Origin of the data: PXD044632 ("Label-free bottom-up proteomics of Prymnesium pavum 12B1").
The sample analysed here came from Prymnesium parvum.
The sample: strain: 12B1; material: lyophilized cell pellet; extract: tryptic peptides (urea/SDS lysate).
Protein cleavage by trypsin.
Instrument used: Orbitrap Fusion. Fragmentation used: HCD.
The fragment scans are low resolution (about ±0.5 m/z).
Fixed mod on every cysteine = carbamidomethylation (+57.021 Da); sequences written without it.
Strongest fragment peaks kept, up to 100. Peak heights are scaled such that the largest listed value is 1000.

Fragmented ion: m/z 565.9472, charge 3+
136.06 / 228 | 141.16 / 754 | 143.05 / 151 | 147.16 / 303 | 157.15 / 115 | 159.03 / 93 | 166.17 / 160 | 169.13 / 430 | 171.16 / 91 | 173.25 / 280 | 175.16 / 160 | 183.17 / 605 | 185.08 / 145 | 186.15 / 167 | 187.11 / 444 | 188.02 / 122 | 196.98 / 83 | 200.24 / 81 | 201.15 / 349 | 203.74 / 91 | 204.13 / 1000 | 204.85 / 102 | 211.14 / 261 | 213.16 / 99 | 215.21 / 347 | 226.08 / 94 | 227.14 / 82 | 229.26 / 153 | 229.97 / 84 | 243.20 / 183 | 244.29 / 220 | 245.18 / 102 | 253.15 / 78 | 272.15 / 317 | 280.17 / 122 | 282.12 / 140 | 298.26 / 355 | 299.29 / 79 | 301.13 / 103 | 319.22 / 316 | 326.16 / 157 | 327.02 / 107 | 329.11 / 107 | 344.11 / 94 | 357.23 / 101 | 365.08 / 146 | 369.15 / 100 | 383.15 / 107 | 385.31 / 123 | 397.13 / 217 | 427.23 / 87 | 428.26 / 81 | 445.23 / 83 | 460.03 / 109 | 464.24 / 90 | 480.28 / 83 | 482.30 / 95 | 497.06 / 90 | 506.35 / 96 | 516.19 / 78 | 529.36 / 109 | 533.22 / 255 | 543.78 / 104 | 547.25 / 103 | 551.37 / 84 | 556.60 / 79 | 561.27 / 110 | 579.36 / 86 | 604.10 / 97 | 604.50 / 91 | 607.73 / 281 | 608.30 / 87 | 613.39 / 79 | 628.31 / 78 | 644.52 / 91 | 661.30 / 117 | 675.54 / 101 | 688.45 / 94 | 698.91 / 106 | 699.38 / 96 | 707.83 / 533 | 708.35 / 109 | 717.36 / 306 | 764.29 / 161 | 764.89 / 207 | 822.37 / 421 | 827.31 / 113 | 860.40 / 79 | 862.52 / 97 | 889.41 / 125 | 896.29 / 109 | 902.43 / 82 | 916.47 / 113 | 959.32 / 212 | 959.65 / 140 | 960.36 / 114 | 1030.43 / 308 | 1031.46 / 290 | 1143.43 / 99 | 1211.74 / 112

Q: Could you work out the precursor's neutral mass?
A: Mass (neutral) 1694.820 Da, computed as (m/z − 1.00728) × 3.

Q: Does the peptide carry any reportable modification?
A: The answer is no.

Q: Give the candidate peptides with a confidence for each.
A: APLSLALAHCDEVDGK (99%)

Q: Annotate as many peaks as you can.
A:
- 141.16: a2
- 147.16: y1
- 169.13: b2
- 186.15: y2-H2O
- 187.11: y2-NH3
- 204.13: y2
- 282.12: b3
- 319.22: y3
- 369.15: b4 or b8^2+
- 480.28: y8^2+
- 482.30: b5
- 516.19: y9^2+
- 547.25: y5
- 607.73: y11^2+
- 707.83: y13^2+
- 822.37: y7
- 959.32: y8
- 1030.43: y9

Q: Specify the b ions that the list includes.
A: b2, b3 and b5.